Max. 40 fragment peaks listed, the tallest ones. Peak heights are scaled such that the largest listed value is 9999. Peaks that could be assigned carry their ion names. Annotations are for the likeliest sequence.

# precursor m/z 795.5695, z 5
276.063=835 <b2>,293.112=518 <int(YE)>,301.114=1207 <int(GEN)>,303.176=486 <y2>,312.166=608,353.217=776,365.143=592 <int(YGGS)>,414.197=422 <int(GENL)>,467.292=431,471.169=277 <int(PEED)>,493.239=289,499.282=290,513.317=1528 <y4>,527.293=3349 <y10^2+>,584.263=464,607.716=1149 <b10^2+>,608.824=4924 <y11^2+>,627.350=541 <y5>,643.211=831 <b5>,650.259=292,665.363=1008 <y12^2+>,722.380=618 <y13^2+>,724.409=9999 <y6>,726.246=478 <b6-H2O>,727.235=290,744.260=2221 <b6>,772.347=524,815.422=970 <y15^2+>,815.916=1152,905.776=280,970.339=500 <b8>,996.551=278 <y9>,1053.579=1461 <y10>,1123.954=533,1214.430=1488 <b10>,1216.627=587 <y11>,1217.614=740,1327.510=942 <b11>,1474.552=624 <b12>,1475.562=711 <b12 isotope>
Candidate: C[Carbamidomethyl]DTEHTPEEDLFTSKYEYVGENLYGGSKPNPLQR
Confidence: confident
Theoretical neutral mass: 3972.8112 Da
Intensity explained: 85%
Bond coverage: 17 of 33
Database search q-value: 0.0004
Order taken from the database: C1-D2, T3-H5, P7-E8, E9-D10, T13-V19, G20-E21, G26-K28, P31-L32, Q33-R34

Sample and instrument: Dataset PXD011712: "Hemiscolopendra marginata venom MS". Origin (species): Hemiscolopendra marginata. The sample: material: whole venom; treatment: spiked with E. coli protein standards. Cleavage enzyme: trypsin. Instrument of acquisition: Q Exactive.